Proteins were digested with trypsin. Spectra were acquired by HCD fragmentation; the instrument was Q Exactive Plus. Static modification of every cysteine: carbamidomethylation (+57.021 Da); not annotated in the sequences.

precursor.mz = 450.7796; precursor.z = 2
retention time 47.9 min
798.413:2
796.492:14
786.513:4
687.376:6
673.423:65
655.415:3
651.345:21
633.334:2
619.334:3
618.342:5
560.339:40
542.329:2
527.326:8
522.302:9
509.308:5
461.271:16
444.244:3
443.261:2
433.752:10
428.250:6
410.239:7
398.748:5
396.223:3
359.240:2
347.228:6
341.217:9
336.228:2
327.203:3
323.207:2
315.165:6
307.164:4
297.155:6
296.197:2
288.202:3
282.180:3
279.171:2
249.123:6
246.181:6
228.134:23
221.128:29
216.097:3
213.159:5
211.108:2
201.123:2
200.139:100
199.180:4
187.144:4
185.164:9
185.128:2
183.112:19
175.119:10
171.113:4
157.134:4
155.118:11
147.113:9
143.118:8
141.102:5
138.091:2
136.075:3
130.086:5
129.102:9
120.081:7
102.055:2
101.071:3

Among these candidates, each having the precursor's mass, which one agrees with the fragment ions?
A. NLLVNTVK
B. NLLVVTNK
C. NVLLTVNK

(A)

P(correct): 0.99
Peak identities:
  129.10 y1-H2O
  130.09 y1-NH3
  147.11 y1
  183.11 int. TV-H2O
  185.16 int. LV-CO
  200.14 a2
  201.12 int. TV
  211.11 b2-NH3
  213.16 int. LV
  216.10 int. NT
  228.13 b2
  246.18 y2
  297.16 int. VNT-H2O
  315.17 int. VNT
  323.21 b3-H2O
  327.20 int. LVN
  341.22 b3
  347.23 y3
  428.25 int. LVNT
  443.26 y4-H2O
  444.24 y4-NH3
  461.27 y4
  542.33 y5-H2O
  560.34 y5
  655.42 y6-H2O
  673.42 y6
  786.51 y7